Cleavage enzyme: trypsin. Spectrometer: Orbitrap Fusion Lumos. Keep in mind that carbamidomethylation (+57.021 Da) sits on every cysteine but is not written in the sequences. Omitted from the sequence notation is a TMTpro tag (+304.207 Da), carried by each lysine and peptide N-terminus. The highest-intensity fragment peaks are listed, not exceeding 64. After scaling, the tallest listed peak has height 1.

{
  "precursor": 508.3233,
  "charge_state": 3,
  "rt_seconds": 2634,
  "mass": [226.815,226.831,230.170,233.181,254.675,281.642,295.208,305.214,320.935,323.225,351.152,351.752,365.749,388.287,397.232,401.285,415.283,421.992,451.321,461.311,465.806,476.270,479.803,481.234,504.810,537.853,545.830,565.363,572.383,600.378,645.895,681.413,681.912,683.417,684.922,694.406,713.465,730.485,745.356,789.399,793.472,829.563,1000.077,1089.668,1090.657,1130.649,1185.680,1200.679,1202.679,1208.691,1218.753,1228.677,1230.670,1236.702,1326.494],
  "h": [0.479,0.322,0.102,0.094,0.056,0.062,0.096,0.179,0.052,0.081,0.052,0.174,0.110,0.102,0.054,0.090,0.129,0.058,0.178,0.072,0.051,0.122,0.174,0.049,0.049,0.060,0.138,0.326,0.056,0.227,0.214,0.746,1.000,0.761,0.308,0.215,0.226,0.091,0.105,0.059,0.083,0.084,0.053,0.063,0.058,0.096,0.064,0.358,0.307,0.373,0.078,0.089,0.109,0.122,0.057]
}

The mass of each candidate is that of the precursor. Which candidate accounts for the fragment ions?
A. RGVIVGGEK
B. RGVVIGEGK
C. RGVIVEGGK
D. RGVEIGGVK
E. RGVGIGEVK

Pick C, RGVIVEGGK. The b and y ions that match come to 8 for A, 6 for B, 10 for C, 2 for D and 2 for E.

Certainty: very high, 99%
Peaks accounted for: y2^2+ at 254.68 | cleaved tag at 305.21 | b4^2+ at 365.75 | b5^2+ at 415.28 | y1 at 451.32 | b6^2+ at 479.80 | y3 at 565.36 | b3-NH3 at 600.38 | y4 at 694.41 | b4-NH3 at 713.47 | b4 at 730.49 | y5 at 793.47 | b5 at 829.56